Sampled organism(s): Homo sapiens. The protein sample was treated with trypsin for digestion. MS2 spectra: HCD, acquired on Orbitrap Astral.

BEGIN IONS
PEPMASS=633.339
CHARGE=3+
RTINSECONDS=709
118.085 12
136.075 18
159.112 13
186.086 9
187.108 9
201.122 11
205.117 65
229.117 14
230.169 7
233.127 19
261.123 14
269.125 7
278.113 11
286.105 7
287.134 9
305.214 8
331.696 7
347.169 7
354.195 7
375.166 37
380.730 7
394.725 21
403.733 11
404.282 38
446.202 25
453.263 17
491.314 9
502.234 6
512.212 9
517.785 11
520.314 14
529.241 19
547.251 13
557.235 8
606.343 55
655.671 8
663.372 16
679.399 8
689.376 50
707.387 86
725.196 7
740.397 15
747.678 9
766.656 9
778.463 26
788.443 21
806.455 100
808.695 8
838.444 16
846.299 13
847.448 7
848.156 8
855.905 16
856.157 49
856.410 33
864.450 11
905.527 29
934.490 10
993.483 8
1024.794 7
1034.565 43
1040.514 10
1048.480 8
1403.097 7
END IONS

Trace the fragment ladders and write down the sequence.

Charge 3+ and m/z 633.339 put the neutral mass of the precursor at 1896.995 Da.

The y ions, taken from the C-terminus, build up from water plus a proton (19.018):
y1 118.085: +99.067 = V
y2 205.117: +87.032 = S
y? 864.450: +659.333 = an unresolved gap
y? 993.483: +129.033 = E
From the final y ion to the full peptide (MH+): 904.52 = an unresolved gap

b series, N-terminal end first, starting from the mass of a proton (1.007):
b1 404.282: +403.275 = V with the terminal +304.21
b2 491.314: +87.032 = S
b3 606.343: +115.029 = D
b4 707.387: +101.044 = T
b5 806.455: +99.068 = V
b6 905.527: +99.072 = V
b7 1034.565: +129.038 = E

These singly charged ions give only part of the sequence: [TMTpro]-VSDTVVE[659.333 Da]SV.

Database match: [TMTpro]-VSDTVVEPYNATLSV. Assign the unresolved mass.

PYNATL accounts for the 659.333 gap (calc. 659.328).
Whole peptide: calculated 1897.001 Da, measured 1896.995.

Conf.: very high
Fragment ions: 806.455 b5, 707.387 b4, 205.117 y2, 606.343 b3, 689.376 b4-18, 1034.565 b7, 404.282 b1, 375.166 PYN internal, 905.527 b6, 778.463 a5, 446.202 PYNA internal, 788.443 b5-18, 233.127 PY-28 internal, 136.075 imm. Y, 229.117 VE internal, 261.123 PY internal, 547.251 PYNAT internal, 118.085 y1, 201.122 TV internal, 864.450 y8, 278.113 YN internal, 187.108 y2-18, 491.314 b2, 287.134 NAT internal, 186.086 NA internal, 993.483 y9, 305.214 tag ion, 269.125 NAT-18 internal